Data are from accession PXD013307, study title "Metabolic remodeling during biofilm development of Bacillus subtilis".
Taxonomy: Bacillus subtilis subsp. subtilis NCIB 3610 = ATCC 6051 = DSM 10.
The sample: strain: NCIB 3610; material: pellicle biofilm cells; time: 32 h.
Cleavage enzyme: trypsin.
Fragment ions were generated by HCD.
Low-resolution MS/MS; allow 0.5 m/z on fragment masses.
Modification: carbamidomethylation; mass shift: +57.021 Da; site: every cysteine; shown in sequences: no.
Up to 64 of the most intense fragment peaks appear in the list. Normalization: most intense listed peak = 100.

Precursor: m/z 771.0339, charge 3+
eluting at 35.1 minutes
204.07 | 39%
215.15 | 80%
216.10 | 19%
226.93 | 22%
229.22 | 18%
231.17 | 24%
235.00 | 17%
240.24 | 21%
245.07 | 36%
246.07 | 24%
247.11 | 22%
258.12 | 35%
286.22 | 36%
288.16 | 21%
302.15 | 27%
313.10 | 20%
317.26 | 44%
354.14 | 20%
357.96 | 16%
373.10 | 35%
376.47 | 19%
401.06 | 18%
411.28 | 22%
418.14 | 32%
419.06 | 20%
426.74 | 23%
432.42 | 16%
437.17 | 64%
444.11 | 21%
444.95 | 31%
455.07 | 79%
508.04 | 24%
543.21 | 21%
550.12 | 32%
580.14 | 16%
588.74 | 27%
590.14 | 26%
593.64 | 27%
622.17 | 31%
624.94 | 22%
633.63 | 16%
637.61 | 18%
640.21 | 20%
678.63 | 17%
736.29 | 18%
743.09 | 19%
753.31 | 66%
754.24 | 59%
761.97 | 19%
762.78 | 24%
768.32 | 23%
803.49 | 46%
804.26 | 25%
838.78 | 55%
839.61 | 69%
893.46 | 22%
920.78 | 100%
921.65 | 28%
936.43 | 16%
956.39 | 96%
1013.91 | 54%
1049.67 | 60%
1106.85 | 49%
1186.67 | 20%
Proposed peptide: VDADAYAASRPEEAEVEAVYR [high, 99%]
Calculated mass: 2310.0764 Da | Bond coverage: 11 of 20 | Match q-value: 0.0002 | Source protein: Allantoinase (allB, O32137) | Location: 203-223 | Measured neutral mass: 2310.080 Da
Fragment annotation: 215.15 is b2 | 258.12 is a3 | 286.22 is b3 | 401.06 is b4 | 437.17 is y3 | 736.29 is y6 | 768.32 is y13++ | 803.49 is y14++ | 838.78 is y15++ | 893.46 is b17-H2O++ | 920.78 is y16++ | 936.43 is y8 | 956.39 is y17++ | 1013.91 is y18++ | 1106.85 is y20++